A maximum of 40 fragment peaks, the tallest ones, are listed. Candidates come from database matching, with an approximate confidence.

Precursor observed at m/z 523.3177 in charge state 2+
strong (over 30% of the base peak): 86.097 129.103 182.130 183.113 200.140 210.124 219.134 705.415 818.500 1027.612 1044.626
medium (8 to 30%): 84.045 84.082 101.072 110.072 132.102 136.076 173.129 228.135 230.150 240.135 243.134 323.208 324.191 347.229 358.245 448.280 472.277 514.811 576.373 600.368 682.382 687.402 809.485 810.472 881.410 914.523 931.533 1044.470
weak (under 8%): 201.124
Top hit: QVIEKTKSL
Confidence in the match: 99%
Competing matches: -
PTMs: none; Chemical formula: C46H84N12O15; Intensity explained: 62%; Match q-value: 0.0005; From protein: Eukaryotic translation initiation factor 3 subunit E (EIF3E, P60228); Species: Homo sapiens
Peak assignments:
86.097	immonium L/I
200.140	a2
818.500	y7
705.415	y6
210.124	b2-H2O
219.134	y2
576.373	y5
84.082	immonium K-NH3
228.135	b2
687.402	y6-H2O
230.150	int. KT
809.485	b7-H2O
448.280	y4
132.102	y1
347.229	y3
243.134	int. IE
810.472	b7-NH3
101.072	a1
472.277	int. IEKT
84.045	immonium E-H2O
682.382	b6-NH3
324.191	b3-NH3
358.245	int. KTK
323.208	b3-H2O
201.124	y2-H2O

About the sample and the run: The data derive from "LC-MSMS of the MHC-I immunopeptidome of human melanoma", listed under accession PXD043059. The analysed material came from Homo sapiens. The study maps the MHC class I immunopeptidome of human melanoma to identify tumor antigens for immunotherapy. HLA class I-bound peptides were immunopurified and sequenced by LC-MS/MS, and the peptides were identified against sample-specific databases built from RNA-sequencing. The deposited runs come from several melanoma samples (cell lines or tumor tissues), each injected once or twice, with no treatment groups. The sample: extract: MHC class I immunoprecipitated peptides. The spectra come from peptides that were not subjected to protease digestion. MS instrument: orbitrap.